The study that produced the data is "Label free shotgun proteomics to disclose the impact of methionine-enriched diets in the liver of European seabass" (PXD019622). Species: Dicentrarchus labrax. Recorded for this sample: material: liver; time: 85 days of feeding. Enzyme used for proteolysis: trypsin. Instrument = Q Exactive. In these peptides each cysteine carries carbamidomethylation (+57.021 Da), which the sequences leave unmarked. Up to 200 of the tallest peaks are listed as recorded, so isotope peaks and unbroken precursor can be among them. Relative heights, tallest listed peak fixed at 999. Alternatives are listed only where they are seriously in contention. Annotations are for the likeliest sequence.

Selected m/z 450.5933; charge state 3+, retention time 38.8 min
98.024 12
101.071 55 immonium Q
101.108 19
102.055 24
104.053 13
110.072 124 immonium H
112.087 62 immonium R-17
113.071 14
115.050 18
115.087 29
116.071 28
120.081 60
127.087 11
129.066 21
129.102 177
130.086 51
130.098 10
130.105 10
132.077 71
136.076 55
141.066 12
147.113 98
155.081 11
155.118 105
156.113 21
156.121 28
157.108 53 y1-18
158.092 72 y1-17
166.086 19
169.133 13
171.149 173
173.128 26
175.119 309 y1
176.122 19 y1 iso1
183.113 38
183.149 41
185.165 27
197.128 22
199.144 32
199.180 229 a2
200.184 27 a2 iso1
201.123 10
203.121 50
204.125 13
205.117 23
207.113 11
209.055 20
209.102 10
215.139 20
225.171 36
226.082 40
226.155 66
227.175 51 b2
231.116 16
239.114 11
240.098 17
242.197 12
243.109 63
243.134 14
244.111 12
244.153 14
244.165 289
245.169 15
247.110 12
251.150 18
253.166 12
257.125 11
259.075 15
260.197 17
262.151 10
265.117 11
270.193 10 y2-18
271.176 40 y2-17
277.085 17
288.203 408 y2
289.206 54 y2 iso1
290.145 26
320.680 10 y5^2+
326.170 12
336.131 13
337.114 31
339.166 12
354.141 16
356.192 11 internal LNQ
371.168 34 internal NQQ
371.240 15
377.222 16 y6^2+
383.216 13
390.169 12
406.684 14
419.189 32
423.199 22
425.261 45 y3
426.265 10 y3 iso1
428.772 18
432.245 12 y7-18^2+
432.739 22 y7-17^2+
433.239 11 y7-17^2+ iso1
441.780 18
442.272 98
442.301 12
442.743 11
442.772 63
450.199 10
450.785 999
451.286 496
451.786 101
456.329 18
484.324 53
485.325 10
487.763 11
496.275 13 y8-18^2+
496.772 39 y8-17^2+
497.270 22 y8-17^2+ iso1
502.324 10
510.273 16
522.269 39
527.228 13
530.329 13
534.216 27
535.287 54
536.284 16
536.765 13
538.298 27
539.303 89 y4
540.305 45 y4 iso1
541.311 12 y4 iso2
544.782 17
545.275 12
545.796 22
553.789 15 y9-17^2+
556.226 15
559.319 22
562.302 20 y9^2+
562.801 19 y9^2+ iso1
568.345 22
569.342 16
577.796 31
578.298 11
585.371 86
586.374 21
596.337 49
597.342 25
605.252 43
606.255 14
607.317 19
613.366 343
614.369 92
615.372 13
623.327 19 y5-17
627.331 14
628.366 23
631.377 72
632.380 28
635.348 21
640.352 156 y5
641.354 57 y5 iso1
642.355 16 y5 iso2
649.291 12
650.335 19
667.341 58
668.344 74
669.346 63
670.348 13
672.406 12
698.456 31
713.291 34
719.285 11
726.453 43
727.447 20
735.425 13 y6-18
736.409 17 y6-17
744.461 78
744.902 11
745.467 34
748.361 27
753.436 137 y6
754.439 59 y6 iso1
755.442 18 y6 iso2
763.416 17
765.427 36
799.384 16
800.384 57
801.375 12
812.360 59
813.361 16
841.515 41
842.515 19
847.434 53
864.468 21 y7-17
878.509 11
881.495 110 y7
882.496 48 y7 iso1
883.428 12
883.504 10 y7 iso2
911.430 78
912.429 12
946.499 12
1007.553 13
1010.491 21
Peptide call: LLNQQLTNHIR (confidence 80%) / ILNQQLTNHIR (confidence 20%)
The sequence fits with Ile and with Leu.
Observed mass: 1348.758 Da